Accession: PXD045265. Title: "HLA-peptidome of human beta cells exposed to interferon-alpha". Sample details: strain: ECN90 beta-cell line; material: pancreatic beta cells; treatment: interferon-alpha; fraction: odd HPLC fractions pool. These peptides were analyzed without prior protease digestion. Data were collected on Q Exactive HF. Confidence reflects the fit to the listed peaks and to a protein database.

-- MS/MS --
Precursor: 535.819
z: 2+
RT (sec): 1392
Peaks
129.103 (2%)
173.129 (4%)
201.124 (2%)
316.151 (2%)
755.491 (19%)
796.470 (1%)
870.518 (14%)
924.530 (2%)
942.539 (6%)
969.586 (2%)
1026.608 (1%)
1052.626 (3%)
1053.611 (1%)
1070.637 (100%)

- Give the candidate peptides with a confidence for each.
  {"TVDPNKRLK": 0.99}

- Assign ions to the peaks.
  755.491 -> y6, 870.518 -> y7, 969.586 -> y8, 201.124 -> b2, 316.151 -> b3, 924.530 -> b8, 129.103 -> y1-H2O, 173.129 -> a2, 1070.637 -> parent